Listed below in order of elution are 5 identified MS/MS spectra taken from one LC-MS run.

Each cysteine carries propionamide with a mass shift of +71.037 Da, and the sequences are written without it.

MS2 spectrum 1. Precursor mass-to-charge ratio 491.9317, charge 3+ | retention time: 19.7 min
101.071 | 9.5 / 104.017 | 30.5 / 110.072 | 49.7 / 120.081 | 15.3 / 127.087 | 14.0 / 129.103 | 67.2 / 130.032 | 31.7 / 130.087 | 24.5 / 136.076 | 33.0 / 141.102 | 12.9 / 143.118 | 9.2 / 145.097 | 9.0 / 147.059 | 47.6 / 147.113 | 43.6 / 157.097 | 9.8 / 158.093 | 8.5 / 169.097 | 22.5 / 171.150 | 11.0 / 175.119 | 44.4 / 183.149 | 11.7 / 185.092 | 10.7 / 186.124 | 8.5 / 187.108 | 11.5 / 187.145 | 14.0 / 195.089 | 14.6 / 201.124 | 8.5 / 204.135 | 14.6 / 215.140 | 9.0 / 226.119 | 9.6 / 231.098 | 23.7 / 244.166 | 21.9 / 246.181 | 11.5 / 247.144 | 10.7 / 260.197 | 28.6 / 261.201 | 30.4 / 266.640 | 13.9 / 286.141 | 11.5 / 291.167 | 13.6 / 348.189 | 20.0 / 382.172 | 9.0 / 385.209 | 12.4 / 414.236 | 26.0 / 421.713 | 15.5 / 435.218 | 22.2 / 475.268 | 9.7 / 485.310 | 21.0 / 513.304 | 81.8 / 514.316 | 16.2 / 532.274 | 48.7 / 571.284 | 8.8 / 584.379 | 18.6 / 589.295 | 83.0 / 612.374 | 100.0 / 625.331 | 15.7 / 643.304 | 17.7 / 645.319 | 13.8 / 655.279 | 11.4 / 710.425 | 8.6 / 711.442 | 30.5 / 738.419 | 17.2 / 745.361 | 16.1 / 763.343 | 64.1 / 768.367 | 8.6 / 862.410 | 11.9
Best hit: KGEVVVVCGPSGSGK
How sure: very high, 99%
Ion assignments:
101.071 | 9.5 (?) / 104.017 | 30.5 (?) / 110.072 | 49.7 (?) / 120.081 | 15.3 (?) / 127.087 | 14.0 (?) / 129.103 | 67.2 (y_1-H2O) / 130.032 | 31.7 (?) / 130.087 | 24.5 (y_1-NH3) / 136.076 | 33.0 (?) / 141.102 | 12.9 (?) / 143.118 | 9.2 (?) / 145.097 | 9.0 (?) / 147.059 | 47.6 (?) / 147.113 | 43.6 (y_1) / 157.097 | 9.8 (internal PS-CO) / 158.093 | 8.5 (?) / 169.097 | 22.5 (b_2-NH3) / 171.150 | 11.0 (?) / 175.119 | 44.4 (?) / 183.149 | 11.7 (?) / 185.092 | 10.7 (internal PS) / 186.124 | 8.5 (b_2) / 187.108 | 11.5 (y_2-NH3) / 187.145 | 14.0 (?) / 195.089 | 14.6 (?) / 201.124 | 8.5 (?) / 204.135 | 14.6 (y_2) / 215.140 | 9.0 (?) / 226.119 | 9.6 (?) / 231.098 | 23.7 (?) / 244.166 | 21.9 (?) / 246.181 | 11.5 (?) / 247.144 | 10.7 (?) / 260.197 | 28.6 (?) / 261.201 | 30.4 (?) / 266.640 | 13.9 (y_6 2+) / 286.141 | 11.5 (internal GEV) / 291.167 | 13.6 (y_3) / 348.189 | 20.0 (y_4) / 382.172 | 9.0 (y_8 2+) / 385.209 | 12.4 (internal GEVV) / 414.236 | 26.0 (b_4) / 421.713 | 15.5 (?) / 435.218 | 22.2 (y_5) / 475.268 | 9.7 (?) / 485.310 | 21.0 (a_5) / 513.304 | 81.8 (b_5) / 514.316 | 16.2 (?) / 532.274 | 48.7 (y_6) / 571.284 | 8.8 (y_7-H2O) / 584.379 | 18.6 (a_6) / 589.295 | 83.0 (y_7) / 612.374 | 100.0 (b_6) / 625.331 | 15.7 (?) / 643.304 | 17.7 (?) / 645.319 | 13.8 (?) / 655.279 | 11.4 (?) / 710.425 | 8.6 (?) / 711.442 | 30.5 (b_7) / 738.419 | 17.2 (?) / 745.361 | 16.1 (?) / 763.343 | 64.1 (y_8) / 768.367 | 8.6 (?) / 862.410 | 11.9 (y_9)

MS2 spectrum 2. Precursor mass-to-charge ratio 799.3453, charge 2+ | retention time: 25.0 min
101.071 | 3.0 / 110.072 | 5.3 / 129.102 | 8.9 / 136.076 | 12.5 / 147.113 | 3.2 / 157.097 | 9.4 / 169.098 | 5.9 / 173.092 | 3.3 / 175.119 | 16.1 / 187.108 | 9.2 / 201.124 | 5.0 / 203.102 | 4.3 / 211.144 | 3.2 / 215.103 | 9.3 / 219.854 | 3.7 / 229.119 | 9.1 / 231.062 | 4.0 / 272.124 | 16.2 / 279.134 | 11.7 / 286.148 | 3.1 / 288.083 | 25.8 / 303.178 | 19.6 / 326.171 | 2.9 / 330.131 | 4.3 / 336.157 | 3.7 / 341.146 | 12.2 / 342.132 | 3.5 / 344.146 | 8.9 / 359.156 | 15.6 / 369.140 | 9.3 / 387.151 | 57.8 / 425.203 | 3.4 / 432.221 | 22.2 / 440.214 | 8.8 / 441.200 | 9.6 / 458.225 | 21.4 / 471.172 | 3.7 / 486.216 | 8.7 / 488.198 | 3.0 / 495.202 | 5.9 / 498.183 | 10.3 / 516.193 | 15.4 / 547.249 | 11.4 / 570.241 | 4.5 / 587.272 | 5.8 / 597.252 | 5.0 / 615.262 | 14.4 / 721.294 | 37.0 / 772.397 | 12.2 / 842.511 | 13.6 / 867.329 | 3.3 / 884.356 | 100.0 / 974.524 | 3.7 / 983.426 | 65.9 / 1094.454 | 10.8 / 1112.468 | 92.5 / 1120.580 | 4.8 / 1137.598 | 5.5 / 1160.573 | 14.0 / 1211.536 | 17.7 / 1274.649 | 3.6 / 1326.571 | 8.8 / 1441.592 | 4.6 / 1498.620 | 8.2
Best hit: VGDDVEVYCDEQR
How sure: very high, 99%
Ion assignments:
101.071 | 3.0 (Imm-Q) / 110.072 | 5.3 (?) / 129.102 | 8.9 (a_2) / 136.076 | 12.5 (Imm-Y) / 147.113 | 3.2 (?) / 157.097 | 9.4 (b_2) / 169.098 | 5.9 (?) / 173.092 | 3.3 (?) / 175.119 | 16.1 (y_1) / 187.108 | 9.2 (internal DV-CO) / 201.124 | 5.0 (internal VE-CO) / 203.102 | 4.3 (?) / 211.144 | 3.2 (?) / 215.103 | 9.3 (internal DV) / 219.854 | 3.7 (?) / 229.119 | 9.1 (internal VE) / 231.062 | 4.0 (internal DD) / 272.124 | 16.2 (b_3) / 279.134 | 11.7 (?) / 286.148 | 3.1 (y_2-NH3) / 288.083 | 25.8 (internal GDD) / 303.178 | 19.6 (y_2) / 326.171 | 2.9 (?) / 330.131 | 4.3 (internal DDV) / 336.157 | 3.7 (?) / 341.146 | 12.2 (?) / 342.132 | 3.5 (?) / 344.146 | 8.9 (internal DVE) / 359.156 | 15.6 (a_4) / 369.140 | 9.3 (b_4-H2O) / 387.151 | 57.8 (b_4) / 425.203 | 3.4 (?) / 432.221 | 22.2 (y_3) / 440.214 | 8.8 (?) / 441.200 | 9.6 (?) / 458.225 | 21.4 (a_5) / 471.172 | 3.7 (?) / 486.216 | 8.7 (b_5) / 488.198 | 3.0 (?) / 495.202 | 5.9 (?) / 498.183 | 10.3 (?) / 516.193 | 15.4 (?) / 547.249 | 11.4 (y_4) / 570.241 | 4.5 (?) / 587.272 | 5.8 (?) / 597.252 | 5.0 (b_6-H2O) / 615.262 | 14.4 (b_6) / 721.294 | 37.0 (y_5) / 772.397 | 12.2 (?) / 842.511 | 13.6 (?) / 867.329 | 3.3 (y_6-NH3) / 884.356 | 100.0 (y_6) / 974.524 | 3.7 (?) / 983.426 | 65.9 (y_7) / 1094.454 | 10.8 (y_8-H2O) / 1112.468 | 92.5 (y_8) / 1120.580 | 4.8 (?) / 1137.598 | 5.5 (?) / 1160.573 | 14.0 (?) / 1211.536 | 17.7 (y_9) / 1274.649 | 3.6 (?) / 1326.571 | 8.8 (y_10) / 1441.592 | 4.6 (y_11) / 1498.620 | 8.2 (y_12)

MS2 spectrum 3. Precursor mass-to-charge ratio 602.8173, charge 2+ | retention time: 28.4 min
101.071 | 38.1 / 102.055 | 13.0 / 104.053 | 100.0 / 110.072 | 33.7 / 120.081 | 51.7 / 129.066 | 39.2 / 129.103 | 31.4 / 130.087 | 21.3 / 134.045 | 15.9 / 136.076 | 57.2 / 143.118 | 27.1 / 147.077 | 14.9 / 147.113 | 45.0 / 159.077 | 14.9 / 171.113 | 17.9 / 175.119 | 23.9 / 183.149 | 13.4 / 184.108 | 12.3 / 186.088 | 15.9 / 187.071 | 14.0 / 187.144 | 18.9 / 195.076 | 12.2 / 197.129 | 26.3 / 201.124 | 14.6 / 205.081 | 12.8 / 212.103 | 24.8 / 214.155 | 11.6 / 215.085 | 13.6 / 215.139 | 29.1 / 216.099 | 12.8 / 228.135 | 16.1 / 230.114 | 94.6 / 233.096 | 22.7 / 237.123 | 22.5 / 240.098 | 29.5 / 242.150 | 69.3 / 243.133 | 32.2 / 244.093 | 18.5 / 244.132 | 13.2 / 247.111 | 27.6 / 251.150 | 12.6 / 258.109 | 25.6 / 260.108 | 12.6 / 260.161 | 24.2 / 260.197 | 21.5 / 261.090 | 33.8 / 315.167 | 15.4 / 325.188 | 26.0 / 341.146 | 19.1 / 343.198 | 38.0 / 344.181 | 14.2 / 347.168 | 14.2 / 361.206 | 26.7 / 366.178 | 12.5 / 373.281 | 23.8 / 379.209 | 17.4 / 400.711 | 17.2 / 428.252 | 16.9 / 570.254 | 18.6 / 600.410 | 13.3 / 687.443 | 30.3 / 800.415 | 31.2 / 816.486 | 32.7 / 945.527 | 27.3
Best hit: GAMEESGAVLIK
How sure: very high, 99%
Ion assignments:
101.071 | 38.1 (a_2) / 102.055 | 13.0 (Imm-E) / 104.053 | 100.0 (Imm-M) / 110.072 | 33.7 (?) / 120.081 | 51.7 (?) / 129.066 | 39.2 (b_2) / 129.103 | 31.4 (y_1-H2O) / 130.087 | 21.3 (y_1-NH3) / 134.045 | 15.9 (?) / 136.076 | 57.2 (?) / 143.118 | 27.1 (?) / 147.077 | 14.9 (?) / 147.113 | 45.0 (y_1) / 159.077 | 14.9 (?) / 171.113 | 17.9 (?) / 175.119 | 23.9 (?) / 183.149 | 13.4 (?) / 184.108 | 12.3 (?) / 186.088 | 15.9 (?) / 187.071 | 14.0 (?) / 187.144 | 18.9 (?) / 195.076 | 12.2 (?) / 197.129 | 26.3 (?) / 201.124 | 14.6 (?) / 205.081 | 12.8 (?) / 212.103 | 24.8 (?) / 214.155 | 11.6 (?) / 215.085 | 13.6 (?) / 215.139 | 29.1 (?) / 216.099 | 12.8 (internal SGA) / 228.135 | 16.1 (internal GAV) / 230.114 | 94.6 (?) / 233.096 | 22.7 (?) / 237.123 | 22.5 (?) / 240.098 | 29.5 (?) / 242.150 | 69.3 (?) / 243.133 | 32.2 (?) / 244.093 | 18.5 (?) / 244.132 | 13.2 (?) / 247.111 | 27.6 (?) / 251.150 | 12.6 (?) / 258.109 | 25.6 (?) / 260.108 | 12.6 (b_3) / 260.161 | 24.2 (?) / 260.197 | 21.5 (y_2) / 261.090 | 33.8 (?) / 315.167 | 15.4 (internal SGAV) / 325.188 | 26.0 (?) / 341.146 | 19.1 (?) / 343.198 | 38.0 (?) / 344.181 | 14.2 (?) / 347.168 | 14.2 (?) / 361.206 | 26.7 (?) / 366.178 | 12.5 (?) / 373.281 | 23.8 (y_3) / 379.209 | 17.4 (?) / 400.711 | 17.2 (?) / 428.252 | 16.9 (?) / 570.254 | 18.6 (?) / 600.410 | 13.3 (y_6) / 687.443 | 30.3 (y_7) / 800.415 | 31.2 (?) / 816.486 | 32.7 (y_8) / 945.527 | 27.3 (y_9)

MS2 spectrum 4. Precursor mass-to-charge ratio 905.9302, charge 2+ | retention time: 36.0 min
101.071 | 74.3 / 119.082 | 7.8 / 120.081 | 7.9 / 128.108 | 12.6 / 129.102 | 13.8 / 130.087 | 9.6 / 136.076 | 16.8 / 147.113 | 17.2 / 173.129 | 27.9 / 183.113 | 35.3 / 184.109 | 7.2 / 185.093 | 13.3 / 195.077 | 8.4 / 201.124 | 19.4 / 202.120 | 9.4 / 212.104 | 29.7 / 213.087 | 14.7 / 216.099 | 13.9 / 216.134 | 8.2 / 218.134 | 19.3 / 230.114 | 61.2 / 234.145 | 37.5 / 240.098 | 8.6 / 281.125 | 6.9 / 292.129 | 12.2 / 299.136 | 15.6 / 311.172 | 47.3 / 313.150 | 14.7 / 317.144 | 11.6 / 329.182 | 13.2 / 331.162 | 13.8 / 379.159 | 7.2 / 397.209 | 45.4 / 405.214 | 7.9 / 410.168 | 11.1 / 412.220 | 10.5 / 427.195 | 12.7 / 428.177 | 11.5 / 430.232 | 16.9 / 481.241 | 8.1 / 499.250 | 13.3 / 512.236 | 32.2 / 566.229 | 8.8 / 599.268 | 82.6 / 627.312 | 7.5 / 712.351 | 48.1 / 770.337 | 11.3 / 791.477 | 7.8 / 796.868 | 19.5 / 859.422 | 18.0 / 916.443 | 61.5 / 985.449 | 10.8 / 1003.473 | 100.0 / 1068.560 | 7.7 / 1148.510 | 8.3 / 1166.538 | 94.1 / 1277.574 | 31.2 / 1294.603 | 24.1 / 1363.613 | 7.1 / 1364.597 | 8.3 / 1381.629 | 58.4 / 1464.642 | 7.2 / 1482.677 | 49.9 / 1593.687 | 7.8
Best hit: VTQTSQYSGFLSDYSK
How sure: very high, 99%
Ion assignments:
101.071 | 74.3 (Imm-Q) / 119.082 | 7.8 (?) / 120.081 | 7.9 (Imm-F) / 128.108 | 12.6 (?) / 129.102 | 13.8 (y_1-H2O) / 130.087 | 9.6 (y_1-NH3) / 136.076 | 16.8 (Imm-Y) / 147.113 | 17.2 (y_1) / 173.129 | 27.9 (a_2) / 183.113 | 35.3 (b_2-H2O) / 184.109 | 7.2 (?) / 185.093 | 13.3 (?) / 195.077 | 8.4 (?) / 201.124 | 19.4 (b_2) / 202.120 | 9.4 (internal TQ-CO) / 212.104 | 29.7 (internal TQ-H2O) / 213.087 | 14.7 (?) / 216.099 | 13.9 (internal SQ) / 216.134 | 8.2 (y_2-H2O) / 218.134 | 19.3 (?) / 230.114 | 61.2 (internal TQ) / 234.145 | 37.5 (y_2) / 240.098 | 8.6 (?) / 281.125 | 6.9 (?) / 292.129 | 12.2 (internal QY) / 299.136 | 15.6 (internal QTS-H2O) / 311.172 | 47.3 (b_3-H2O) / 313.150 | 14.7 (internal TQT-H2O) / 317.144 | 11.6 (internal QTS) / 329.182 | 13.2 (b_3) / 331.162 | 13.8 (internal TQT) / 379.159 | 7.2 (internal SQY) / 397.209 | 45.4 (y_3) / 405.214 | 7.9 (internal SGFL) / 410.168 | 11.1 (?) / 412.220 | 10.5 (b_4-H2O) / 427.195 | 12.7 (?) / 428.177 | 11.5 (?) / 430.232 | 16.9 (b_4) / 481.241 | 8.1 (?) / 499.250 | 13.3 (b_5-H2O) / 512.236 | 32.2 (y_4) / 566.229 | 8.8 (?) / 599.268 | 82.6 (y_5) / 627.312 | 7.5 (b_6-H2O) / 712.351 | 48.1 (y_6) / 770.337 | 11.3 (?) / 791.477 | 7.8 (?) / 796.868 | 19.5 (y_14-H2O 2+) / 859.422 | 18.0 (y_7) / 916.443 | 61.5 (y_8) / 985.449 | 10.8 (?) / 1003.473 | 100.0 (y_9) / 1068.560 | 7.7 (?) / 1148.510 | 8.3 (?) / 1166.538 | 94.1 (y_10) / 1277.574 | 31.2 (y_11-NH3) / 1294.603 | 24.1 (y_11) / 1363.613 | 7.1 (y_12-H2O) / 1364.597 | 8.3 (y_12-NH3) / 1381.629 | 58.4 (y_12) / 1464.642 | 7.2 (?) / 1482.677 | 49.9 (y_13) / 1593.687 | 7.8 (?)

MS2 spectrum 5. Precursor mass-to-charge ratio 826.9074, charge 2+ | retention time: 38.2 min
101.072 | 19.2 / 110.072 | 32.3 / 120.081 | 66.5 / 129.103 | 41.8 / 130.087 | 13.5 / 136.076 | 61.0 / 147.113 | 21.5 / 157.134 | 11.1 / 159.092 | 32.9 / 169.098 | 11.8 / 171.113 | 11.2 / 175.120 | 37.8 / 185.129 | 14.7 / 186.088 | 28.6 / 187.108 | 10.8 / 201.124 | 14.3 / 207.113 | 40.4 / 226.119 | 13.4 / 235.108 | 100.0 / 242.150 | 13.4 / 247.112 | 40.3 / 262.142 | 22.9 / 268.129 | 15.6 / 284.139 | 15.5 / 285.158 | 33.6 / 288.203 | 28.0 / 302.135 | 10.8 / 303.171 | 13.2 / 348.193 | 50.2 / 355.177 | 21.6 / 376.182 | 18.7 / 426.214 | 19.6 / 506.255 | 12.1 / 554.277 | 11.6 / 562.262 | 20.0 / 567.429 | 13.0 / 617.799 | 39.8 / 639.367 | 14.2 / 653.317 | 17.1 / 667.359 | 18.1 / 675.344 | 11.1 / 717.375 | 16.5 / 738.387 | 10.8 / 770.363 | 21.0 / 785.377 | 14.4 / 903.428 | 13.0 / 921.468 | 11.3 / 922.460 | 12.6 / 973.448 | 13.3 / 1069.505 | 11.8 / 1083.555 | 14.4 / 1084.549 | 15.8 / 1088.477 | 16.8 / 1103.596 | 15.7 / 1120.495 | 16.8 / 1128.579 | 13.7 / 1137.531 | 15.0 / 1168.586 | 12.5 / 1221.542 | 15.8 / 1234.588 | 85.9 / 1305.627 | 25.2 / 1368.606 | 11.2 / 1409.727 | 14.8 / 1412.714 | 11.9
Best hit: YAIAPSFSWRPDDK
How sure: very high, 99%
Ion assignments:
101.072 | 19.2 (?) / 110.072 | 32.3 (?) / 120.081 | 66.5 (Imm-F) / 129.103 | 41.8 (y_1-H2O) / 130.087 | 13.5 (y_1-NH3) / 136.076 | 61.0 (Imm-Y) / 147.113 | 21.5 (y_1) / 157.134 | 11.1 (internal AI-CO) / 159.092 | 32.9 (Imm-W) / 169.098 | 11.8 (internal AP) / 171.113 | 11.2 (?) / 175.120 | 37.8 (?) / 185.129 | 14.7 (internal AI) / 186.088 | 28.6 (?) / 187.108 | 10.8 (?) / 201.124 | 14.3 (?) / 207.113 | 40.4 (a_2) / 226.119 | 13.4 (?) / 235.108 | 100.0 (b_2) / 242.150 | 13.4 (?) / 247.112 | 40.3 (?) / 262.142 | 22.9 (y_2) / 268.129 | 15.6 (?) / 284.139 | 15.5 (?) / 285.158 | 33.6 (?) / 288.203 | 28.0 (?) / 302.135 | 10.8 (?) / 303.171 | 13.2 (?) / 348.193 | 50.2 (b_3) / 355.177 | 21.6 (?) / 376.182 | 18.7 (?) / 426.214 | 19.6 (?) / 506.255 | 12.1 (?) / 554.277 | 11.6 (?) / 562.262 | 20.0 (?) / 567.429 | 13.0 (?) / 617.799 | 39.8 (y_10 2+) / 639.367 | 14.2 (?) / 653.317 | 17.1 (y_11 2+) / 667.359 | 18.1 (?) / 675.344 | 11.1 (?) / 717.375 | 16.5 (?) / 738.387 | 10.8 (?) / 770.363 | 21.0 (?) / 785.377 | 14.4 (?) / 903.428 | 13.0 (y_7) / 921.468 | 11.3 (?) / 922.460 | 12.6 (?) / 973.448 | 13.3 (?) / 1069.505 | 11.8 (?) / 1083.555 | 14.4 (?) / 1084.549 | 15.8 (?) / 1088.477 | 16.8 (?) / 1103.596 | 15.7 (?) / 1120.495 | 16.8 (?) / 1128.579 | 13.7 (?) / 1137.531 | 15.0 (y_9) / 1168.586 | 12.5 (?) / 1221.542 | 15.8 (?) / 1234.588 | 85.9 (y_10) / 1305.627 | 25.2 (y_11) / 1368.606 | 11.2 (?) / 1409.727 | 14.8 (?) / 1412.714 | 11.9 (?)

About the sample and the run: Digestion was done with trypsin. Spectra were acquired on Q Exactive.